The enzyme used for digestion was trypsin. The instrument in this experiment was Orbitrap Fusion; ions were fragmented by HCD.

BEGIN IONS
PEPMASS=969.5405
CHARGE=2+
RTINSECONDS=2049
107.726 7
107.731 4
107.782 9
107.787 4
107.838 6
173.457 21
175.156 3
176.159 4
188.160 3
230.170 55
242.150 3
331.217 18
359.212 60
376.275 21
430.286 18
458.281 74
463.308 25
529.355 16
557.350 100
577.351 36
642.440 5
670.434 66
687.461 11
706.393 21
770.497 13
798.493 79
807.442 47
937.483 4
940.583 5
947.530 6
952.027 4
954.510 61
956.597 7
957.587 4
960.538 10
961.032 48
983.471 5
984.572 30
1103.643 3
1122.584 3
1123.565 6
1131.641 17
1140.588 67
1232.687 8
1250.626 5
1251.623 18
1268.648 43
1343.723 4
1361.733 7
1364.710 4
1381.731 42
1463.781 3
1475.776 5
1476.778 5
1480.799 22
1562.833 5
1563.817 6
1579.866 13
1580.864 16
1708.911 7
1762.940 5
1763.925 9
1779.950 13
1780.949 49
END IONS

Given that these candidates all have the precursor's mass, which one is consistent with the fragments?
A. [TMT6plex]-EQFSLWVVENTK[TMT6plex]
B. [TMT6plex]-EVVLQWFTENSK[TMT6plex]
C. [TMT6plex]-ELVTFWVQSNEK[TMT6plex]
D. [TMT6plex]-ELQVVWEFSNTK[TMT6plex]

B: [TMT6plex]-EVVLQWFTENSK[TMT6plex].

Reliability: very high
Explained peaks:
  376.28 y(1)
  463.31 y(2)
  577.35 y(3)
  706.39 y(4)
  807.44 y(5)
  954.51 y(6)
  1140.59 y(7)
  1268.65 y(8)
  1381.73 y(9)
  1480.80 y(10)
  1579.87 y(11)
  359.21 b(1)
  458.28 b(2)
  557.35 b(3)
  670.43 b(4)
  798.49 b(5)
  984.57 b(6)
  1131.64 b(7)
  1232.69 b(8)
  1361.73 b(9)
  1475.78 b(10)
  937.48 y(6)-NH3
  1122.58 y(7)-H2O
  1123.57 y(7)-NH3
  1250.63 y(8)-H2O
  1251.62 y(8)-NH3
  1364.71 y(9)-NH3
  1463.78 y(10)-NH3
  1343.72 b(9)-H2O
  331.22 a(1)
  430.29 a(2)
  529.36 a(3)
  642.44 a(4)
  770.50 a(5)
  1103.64 a(7)
  960.54 p-H2O^2
  961.03 p-NH3^2
  242.15 internal LQ
  230.17 tag ion
  1476.78 b(10)+i
  1580.86 y(11)+i